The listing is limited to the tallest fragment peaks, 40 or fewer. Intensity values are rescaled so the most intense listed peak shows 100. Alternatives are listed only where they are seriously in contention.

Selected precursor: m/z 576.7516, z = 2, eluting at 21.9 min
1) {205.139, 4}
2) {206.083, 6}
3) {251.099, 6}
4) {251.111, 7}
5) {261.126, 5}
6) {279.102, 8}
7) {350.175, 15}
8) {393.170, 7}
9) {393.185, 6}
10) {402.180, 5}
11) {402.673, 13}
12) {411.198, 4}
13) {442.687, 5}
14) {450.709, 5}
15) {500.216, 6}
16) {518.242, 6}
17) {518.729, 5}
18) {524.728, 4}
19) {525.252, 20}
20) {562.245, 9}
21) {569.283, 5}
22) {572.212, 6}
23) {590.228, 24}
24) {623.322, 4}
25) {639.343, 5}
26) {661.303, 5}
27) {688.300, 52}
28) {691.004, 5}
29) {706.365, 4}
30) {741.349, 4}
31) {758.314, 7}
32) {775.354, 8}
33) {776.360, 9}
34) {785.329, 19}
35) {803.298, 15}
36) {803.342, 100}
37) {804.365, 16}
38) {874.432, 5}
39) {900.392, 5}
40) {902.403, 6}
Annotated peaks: internal PY = 261.126, b2 = 279.102, y3 = 350.175, b7-H2O(2+) = 393.170, b5-H2O = 572.212, b5 = 590.228, b7-H2O = 785.329, b7 = 803.342, b8 = 900.392
Peptide call: DYSSHVNPYA 90%
Mods: none
Cleavages seen: 4 of 9
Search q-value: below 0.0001
Neutral mass: 1151.489 Da
Stretches of unproven order: D1-Y2, S3-H5, V6-N7, Y9-A10

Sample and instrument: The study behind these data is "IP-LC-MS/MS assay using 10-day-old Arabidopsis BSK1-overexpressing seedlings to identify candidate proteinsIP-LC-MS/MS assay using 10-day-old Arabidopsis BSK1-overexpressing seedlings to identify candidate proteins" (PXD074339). The sample originates from Arabidopsis thaliana. Experimental condition: material: seedlings; time: 10 days; extract: anti-GFP immunoprecipitation. enzyme=trypsin. Spectra were recorded on timsTOF Pro using CID fragmentation.